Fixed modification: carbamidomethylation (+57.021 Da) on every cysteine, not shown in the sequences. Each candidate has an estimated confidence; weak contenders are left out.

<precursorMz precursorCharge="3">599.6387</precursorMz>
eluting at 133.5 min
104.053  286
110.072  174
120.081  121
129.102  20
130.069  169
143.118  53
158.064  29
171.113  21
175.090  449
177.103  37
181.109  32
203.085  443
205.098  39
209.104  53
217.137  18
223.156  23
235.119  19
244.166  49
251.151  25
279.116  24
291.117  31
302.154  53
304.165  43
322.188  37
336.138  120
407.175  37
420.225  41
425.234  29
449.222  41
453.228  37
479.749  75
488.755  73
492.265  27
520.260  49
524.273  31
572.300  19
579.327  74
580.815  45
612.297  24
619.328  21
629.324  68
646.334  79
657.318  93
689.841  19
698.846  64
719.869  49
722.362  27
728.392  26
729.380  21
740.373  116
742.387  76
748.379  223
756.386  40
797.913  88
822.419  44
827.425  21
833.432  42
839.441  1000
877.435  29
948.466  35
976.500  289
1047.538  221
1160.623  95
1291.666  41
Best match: MAVGFMLAHPYGFTRV
Chance of being right: 99%
Modifications: none; Calculated monoisotopic mass: 1795.8902 Da; Explained intensity: 81%
Annotation: y(7) = 839.441, a(2) = 175.090, b(2) = 203.085, y(8) = 976.500, imm. M = 104.053, y(13)++ = 748.379, y(9) = 1047.538, imm. H = 110.072, imm. F = 120.081, internal GFM = 336.138, y(10) = 1160.623, y(14)++ = 797.913, y(11)++ = 646.334, y(6) = 742.387, y(8)-H2O++ = 479.749, y(5) = 579.327, y(8)++ = 488.755, internal AH = 209.104, internal AV-CO = 143.118, b(3) = 302.154, y(12)++ = 719.869, y(10)++ = 580.815, y(7)-NH3 = 822.419, internal VGF = 304.165, y(15)++ = 833.432, y(7)++ = 420.225, internal GFML = 449.222, y(11) = 1291.666, internal GF = 205.098, internal GF-CO = 177.103, internal LAH = 322.188, internal MLAH = 453.228, internal AH-CO = 181.109, y(9)++ = 524.273, internal PYGFTR = 722.362, internal FM = 279.116, internal AV = 171.113, internal HP = 235.119, y(10)-NH3++ = 572.300

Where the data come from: The sample originates from Homo sapiens. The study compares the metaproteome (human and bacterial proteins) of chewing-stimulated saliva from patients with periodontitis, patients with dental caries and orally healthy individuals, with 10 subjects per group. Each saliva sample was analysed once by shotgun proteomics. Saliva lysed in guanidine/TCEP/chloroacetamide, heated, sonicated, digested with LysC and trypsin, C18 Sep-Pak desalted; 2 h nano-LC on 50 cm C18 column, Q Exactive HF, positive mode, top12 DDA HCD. Sample conditions: material: stimulated saliva; extract: LysC and trypsin digest; method: nano-LC C18 reversed phase, Q Exactive HF, top12 DDA HCD. Dissociation method: HCD.